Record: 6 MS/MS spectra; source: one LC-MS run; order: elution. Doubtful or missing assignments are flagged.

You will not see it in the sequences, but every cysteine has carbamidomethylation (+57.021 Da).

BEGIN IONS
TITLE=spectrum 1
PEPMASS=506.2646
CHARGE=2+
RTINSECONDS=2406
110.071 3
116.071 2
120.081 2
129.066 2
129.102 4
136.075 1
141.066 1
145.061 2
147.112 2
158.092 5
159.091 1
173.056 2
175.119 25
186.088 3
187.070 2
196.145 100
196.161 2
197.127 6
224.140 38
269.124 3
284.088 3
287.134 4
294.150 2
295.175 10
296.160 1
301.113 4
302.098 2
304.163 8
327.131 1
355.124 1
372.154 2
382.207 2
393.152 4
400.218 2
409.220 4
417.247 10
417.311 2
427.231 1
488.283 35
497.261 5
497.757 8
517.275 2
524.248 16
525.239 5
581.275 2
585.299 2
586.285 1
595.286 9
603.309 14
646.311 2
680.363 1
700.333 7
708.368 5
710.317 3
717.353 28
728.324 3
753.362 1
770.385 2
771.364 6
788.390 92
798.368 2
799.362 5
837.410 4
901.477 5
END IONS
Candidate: no peptide assigned

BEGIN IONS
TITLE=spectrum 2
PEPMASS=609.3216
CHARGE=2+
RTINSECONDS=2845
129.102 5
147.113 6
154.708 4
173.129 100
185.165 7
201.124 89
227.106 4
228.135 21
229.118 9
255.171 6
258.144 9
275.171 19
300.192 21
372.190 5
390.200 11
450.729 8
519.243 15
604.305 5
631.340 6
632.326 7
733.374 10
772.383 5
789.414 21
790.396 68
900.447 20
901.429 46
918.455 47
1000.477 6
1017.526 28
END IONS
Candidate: SLVQGTIEN(+0.98)QK (very strong, 98%)
Modifications: deamidation on N9 | Precursor mass error: -1.1 ppm | Bond coverage: 9 of 10 | Source protein: Cytosolic-abundant heat soluble protein 2 (CAHS2, J7MDG6) | Taxon: Ramazzottius varieornatus
Annotation:
- y1-H2O, 129.10
- y1, 147.11
- a2, 173.13
- b2, 201.12
- internal-VQ, 228.14
- y2-NH3, 258.14
- y2, 275.17
- b3, 300.19
- y3-H2O, 372.19
- y3, 390.20
- y8-H2O 2+, 450.73
- y4, 519.24
- y5, 632.33
- y6, 733.37
- y7-H2O, 772.38
- y7, 790.40
- y8-H2O, 900.45
- y8-NH3, 901.43
- y8, 918.46
- y9, 1017.53

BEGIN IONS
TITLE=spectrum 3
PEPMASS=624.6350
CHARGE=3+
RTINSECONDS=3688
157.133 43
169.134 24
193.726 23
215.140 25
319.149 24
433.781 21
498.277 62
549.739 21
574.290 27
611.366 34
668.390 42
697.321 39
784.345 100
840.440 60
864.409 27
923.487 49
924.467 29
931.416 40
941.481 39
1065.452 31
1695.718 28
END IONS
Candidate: RNVQLGGDTFSSSDW(+3.99)AK (very weak, 35%)
Annotation:
- b4, 498.28
- b5, 611.37
- b6, 668.39
- y6, 697.32
- y7, 784.35
- b8, 840.44
- b9-H2O, 923.49
- b9-NH3, 924.47
- y8, 931.42
- b9, 941.48

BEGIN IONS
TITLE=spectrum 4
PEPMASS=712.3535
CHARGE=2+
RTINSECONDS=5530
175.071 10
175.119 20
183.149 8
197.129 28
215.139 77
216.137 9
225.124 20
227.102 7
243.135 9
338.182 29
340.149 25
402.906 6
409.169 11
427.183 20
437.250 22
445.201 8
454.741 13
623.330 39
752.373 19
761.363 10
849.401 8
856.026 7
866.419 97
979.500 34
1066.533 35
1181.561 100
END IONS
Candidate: EIDSINEWVYR (strong, 90%)
Modifications: none | Precursor mass error: +10.2 ppm | Bond coverage: 9 of 10 | Source protein: GST N-terminal domain-containing protein (RvY_07194, A0A1D1V3V9) | Taxon: Ramazzottius varieornatus
Annotation:
- y1, 175.12
- a2, 215.14
- b2-H2O, 225.12
- b2, 243.14
- y2, 338.18
- b3-H2O, 340.15
- b4-H2O, 427.18
- y3, 437.25
- y4, 623.33
- y5, 752.37
- y6, 866.42
- y7, 979.50
- y8, 1066.53
- y9, 1181.56

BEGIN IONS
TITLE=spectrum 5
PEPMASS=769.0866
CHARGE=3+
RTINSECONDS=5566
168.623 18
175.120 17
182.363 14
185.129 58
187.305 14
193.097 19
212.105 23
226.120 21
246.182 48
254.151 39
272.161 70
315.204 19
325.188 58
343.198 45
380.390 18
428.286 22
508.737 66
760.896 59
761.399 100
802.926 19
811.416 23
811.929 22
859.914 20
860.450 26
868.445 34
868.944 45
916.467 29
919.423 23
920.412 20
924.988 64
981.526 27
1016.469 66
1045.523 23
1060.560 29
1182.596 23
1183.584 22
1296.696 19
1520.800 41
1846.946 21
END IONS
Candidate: LASAILNTPQLHQEWLQDVK picked at isotope +1 (very strong, 99%)
Modifications: none | Bond coverage: 10 of 19 | Source protein: Aspartate aminotransferase (RvY_18960-1, A0A1D1W915) | Taxon: Ramazzottius varieornatus
Annotation:
- b2, 185.13
- internal-PQ, 226.12
- y2, 246.18
- b3-H2O, 254.15
- b3, 272.16
- a4, 315.20
- b4-H2O, 325.19
- b4, 343.20
- y12 2+, 760.90
- y12 2+ 13C, 761.40
- y13 2+, 811.42
- y14 2+, 868.45
- y14 2+ 13C, 868.94
- y15-NH3 2+, 916.47
- y15 2+, 924.99
- y16 2+, 981.53
- y8, 1045.52
- y18 2+, 1060.56
- y9, 1182.60
- y12, 1520.80

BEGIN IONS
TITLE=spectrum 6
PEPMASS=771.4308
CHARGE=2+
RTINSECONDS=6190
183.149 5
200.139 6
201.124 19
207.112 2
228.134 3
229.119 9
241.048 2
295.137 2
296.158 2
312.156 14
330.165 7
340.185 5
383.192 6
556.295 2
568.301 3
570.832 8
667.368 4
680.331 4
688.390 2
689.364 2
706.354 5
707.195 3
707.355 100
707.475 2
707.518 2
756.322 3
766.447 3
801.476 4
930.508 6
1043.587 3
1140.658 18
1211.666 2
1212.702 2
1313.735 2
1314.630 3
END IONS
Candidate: DITAPIEIDVVVEK picked at isotope +1 (very strong, 99%)
Modifications: none | Bond coverage: 7 of 13 | Source protein: MD-2-related lipid-recognition domain-containing protein (RvY_03213-1, A0A1D1UWP6) | Taxon: Ramazzottius varieornatus
Annotation:
- a2, 201.12
- b2, 229.12
- b3-H2O, 312.16
- b3, 330.17
- internal-PIE, 340.19
- b4-H2O, 383.19
- internal-PIEID, 568.30
- y10 2+, 570.83
- internal-PIEIDV, 667.37
- y6, 688.39
- y7, 801.48
- y8, 930.51
- y9, 1043.59
- y10, 1140.66
- y11, 1211.67

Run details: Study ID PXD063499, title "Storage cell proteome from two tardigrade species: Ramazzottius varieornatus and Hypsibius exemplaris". The study covers Ramazzottius varieornatus and Hypsibius exemplaris. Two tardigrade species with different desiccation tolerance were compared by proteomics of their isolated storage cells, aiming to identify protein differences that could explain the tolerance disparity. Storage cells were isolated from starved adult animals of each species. Peptides were generated by digestion with trypsin. The spectra come from Orbitrap Exploris 480, and fragmentation was by HCD.